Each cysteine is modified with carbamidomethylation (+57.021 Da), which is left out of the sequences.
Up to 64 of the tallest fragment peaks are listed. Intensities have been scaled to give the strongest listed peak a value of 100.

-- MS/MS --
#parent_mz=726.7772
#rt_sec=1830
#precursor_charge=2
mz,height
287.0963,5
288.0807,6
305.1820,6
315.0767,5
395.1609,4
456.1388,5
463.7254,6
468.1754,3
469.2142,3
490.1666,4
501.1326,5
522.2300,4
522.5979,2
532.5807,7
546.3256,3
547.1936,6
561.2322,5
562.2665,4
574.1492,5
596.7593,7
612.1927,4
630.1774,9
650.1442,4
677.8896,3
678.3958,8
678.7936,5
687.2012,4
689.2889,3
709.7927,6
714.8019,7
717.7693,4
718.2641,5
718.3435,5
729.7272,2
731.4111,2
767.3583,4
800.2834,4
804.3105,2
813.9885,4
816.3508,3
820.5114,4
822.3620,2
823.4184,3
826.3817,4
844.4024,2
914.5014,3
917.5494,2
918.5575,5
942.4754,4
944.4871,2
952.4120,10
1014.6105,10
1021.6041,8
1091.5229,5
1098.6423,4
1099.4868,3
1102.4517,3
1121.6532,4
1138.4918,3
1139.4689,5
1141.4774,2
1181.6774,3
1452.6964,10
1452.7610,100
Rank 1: Y[+79.9663]AGEEGMIEDMK, probability 90%
Cleavages seen: 5 of 11
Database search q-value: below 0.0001
Protein: Protein polybromo-1 (PBRM1, Q86U86)
Species: Homo sapiens
Observed mass: 1451.540 Da
Interpreted peaks:
y8 952.4120
b5 630.1774
precursor-NH3++ 718.2641
b2 315.0767
y10-NH3++ 561.2322
b4 501.1326
y4 522.2300
b6 687.2012
precursor-H2O++ 717.7693
y10 1138.4918

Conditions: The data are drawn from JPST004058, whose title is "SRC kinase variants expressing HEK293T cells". The analysed material came from Homo sapiens. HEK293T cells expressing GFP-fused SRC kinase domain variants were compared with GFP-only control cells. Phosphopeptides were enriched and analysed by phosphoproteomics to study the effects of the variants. Enzyme: trypsin.